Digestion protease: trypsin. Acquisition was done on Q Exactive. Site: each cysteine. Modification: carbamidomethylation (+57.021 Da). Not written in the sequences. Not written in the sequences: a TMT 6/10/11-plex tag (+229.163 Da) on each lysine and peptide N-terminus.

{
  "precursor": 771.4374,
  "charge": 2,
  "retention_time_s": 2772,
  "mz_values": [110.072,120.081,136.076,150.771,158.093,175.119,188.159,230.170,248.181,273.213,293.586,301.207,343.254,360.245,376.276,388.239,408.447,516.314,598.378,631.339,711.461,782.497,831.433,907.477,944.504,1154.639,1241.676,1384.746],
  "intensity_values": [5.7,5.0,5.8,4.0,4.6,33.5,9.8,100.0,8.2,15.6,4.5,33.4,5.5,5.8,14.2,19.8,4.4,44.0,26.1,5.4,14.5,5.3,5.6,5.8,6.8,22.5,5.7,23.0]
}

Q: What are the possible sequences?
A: ASPLLAEDEVLR, firm, 99%

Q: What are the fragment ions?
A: 158.09 y1-NH3, 175.12 y1, 230.17 tag ion, 273.21 a1, 301.21 b1, 360.25 a2, 388.24 b2, 516.31 y4, 598.38 b4, 631.34 y5, 711.46 b5, 782.50 b6, 944.50 y8, 1154.64 y10, 1241.68 y11

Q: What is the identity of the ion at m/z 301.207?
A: The peak at m/z 301.207 is b1: the first residue (A), charge 1+.

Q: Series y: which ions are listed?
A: y1, y4, y5, y8, y10 and y11.

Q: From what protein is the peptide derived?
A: Neutral cholesterol ester hydrolase 1 (nceh1a, Q6DKF1), residues 323 to 334.